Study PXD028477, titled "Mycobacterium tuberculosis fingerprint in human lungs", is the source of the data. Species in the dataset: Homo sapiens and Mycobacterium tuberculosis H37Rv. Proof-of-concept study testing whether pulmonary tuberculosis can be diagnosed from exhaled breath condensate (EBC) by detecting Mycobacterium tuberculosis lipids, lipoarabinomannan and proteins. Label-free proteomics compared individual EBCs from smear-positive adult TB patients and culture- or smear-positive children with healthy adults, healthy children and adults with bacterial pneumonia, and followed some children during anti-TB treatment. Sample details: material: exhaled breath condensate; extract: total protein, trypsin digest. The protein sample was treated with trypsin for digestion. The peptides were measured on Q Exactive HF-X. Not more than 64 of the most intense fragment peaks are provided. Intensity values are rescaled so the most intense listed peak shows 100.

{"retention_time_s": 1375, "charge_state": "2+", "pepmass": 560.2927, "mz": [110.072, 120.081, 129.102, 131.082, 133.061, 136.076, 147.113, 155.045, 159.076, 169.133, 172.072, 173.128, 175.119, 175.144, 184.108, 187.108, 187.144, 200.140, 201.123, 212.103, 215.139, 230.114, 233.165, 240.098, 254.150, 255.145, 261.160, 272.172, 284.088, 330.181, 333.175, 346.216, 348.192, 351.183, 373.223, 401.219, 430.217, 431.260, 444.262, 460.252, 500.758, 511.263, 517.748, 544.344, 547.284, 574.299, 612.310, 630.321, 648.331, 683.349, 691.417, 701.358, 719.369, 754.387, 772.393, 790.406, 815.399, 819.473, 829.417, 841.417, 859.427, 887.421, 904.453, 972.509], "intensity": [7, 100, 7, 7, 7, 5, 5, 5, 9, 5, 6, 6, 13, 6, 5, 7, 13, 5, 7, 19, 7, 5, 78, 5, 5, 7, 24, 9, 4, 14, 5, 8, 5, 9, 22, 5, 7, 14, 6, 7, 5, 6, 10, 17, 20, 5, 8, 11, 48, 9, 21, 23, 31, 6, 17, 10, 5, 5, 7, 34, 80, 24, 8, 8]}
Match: FLSAAT[-18.0106]SSTPR
Chance of being right: 0.70
Neutral mass: 1118.571 Da
Assigned peaks:
ion	m/z
imm(F)	120.081
internal-SA-28	131.082
internal-SA	159.076
internal-LS-28	173.128
y1	175.119
internal-LS	201.123
internal-SAA-18	212.103
internal-SAA	230.114
a2	233.165
y2-17	255.145
b2	261.160
y2	272.172
b3-18	330.181
b3	348.192
y7^2+	351.183
y3	373.223
b4-18	401.219
y9^2+	430.217
y4	460.252
y5	547.284
y6-18	612.310
y6	630.321
y7-18	683.349
y7	701.358
y8-18	754.387
y8	772.393
y9-18	841.417
y9	859.427
y10	972.509